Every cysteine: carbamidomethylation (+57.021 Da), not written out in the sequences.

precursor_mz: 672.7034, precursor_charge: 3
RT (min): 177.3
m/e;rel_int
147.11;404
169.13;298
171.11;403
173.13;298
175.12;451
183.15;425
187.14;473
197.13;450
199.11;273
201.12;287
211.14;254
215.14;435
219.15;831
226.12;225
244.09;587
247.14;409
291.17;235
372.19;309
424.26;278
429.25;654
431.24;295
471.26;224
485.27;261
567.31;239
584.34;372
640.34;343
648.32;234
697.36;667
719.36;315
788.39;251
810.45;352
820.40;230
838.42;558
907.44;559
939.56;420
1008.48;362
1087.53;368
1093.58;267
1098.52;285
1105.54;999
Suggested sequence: ITGNVVITLPTSTAELDGSK
Estimated confidence: 99%
PTMs: none
Molecular formula: C87H150N22O32
Theoretical neutral mass: 2015.0787 Da
Matched intensity: 39%
Backbone bonds with an ion: 10 of 19
Organism: Homo sapiens
Fragment ions: 147.11: y1 | 187.14: a2 | 197.13: b2-18 | 215.14: b2 | 291.17: y3 | 372.19: internal TGNV | 485.27: b5 | 567.31: b6-17 | 584.34: b6 | 648.32: y6 | 719.36: y7 | 907.44: y9 | 1008.48: y10 | 1087.53: y11-18 | 1105.54: y11

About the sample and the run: The sample originates from Homo sapiens. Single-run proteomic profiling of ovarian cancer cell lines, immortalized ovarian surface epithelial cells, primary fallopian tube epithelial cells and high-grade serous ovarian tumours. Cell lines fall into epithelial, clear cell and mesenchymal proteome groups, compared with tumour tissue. The sample: material: cell line; strain: OVCAR3. For digestion, trypsin was used. Fragmentation: HCD.